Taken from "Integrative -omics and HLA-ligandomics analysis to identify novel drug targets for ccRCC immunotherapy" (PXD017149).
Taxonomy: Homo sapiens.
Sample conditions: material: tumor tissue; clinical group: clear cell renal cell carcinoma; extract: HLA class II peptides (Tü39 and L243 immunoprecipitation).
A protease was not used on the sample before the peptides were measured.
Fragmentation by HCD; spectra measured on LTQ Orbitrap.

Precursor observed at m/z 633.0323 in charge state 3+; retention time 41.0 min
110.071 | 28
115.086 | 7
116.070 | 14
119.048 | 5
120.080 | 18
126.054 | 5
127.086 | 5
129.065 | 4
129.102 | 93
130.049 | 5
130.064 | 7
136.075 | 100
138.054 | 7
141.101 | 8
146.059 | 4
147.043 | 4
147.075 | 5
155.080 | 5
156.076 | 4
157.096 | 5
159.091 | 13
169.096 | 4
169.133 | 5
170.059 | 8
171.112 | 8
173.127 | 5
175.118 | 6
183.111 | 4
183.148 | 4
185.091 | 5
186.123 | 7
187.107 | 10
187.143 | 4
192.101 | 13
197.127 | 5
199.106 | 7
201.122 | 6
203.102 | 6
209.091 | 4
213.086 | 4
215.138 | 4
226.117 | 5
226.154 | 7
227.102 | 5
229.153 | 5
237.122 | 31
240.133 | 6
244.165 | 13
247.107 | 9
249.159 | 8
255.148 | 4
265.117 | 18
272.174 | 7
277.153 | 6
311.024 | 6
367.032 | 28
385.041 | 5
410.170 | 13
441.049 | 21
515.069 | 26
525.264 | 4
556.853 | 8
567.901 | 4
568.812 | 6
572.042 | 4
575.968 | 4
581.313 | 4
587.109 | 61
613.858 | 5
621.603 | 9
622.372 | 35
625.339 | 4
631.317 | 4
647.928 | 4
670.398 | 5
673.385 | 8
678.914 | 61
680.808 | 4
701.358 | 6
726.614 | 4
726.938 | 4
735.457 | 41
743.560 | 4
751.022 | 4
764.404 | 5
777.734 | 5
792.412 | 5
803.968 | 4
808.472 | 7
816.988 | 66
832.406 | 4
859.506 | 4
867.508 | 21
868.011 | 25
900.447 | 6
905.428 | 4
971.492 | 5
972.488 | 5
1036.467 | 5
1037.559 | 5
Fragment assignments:
y1	175.118
y10^2	556.853
y11^2	622.372
y12^2	678.914
y13^2	735.457
y14^2	816.988
y15^2	867.508
b2	265.117
y11-NH3^2	613.858
y12-NH3^2	670.398
y13-NH3^2	726.938
y14-NH3^2	808.472
b2-H2O	247.107
b3-H2O	410.170
a2	237.122
imm. Y	136.075
y15^2 iso1	868.011
Sequence: YTYLIMNKGRLLKAGR [90%]
PTMs: none | Calculated mass: 1896.0768 Da | Error: -0.9 ppm | Backbone bonds with an ion: 7 of 15 | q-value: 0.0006 | Order taken from the database: N7-G15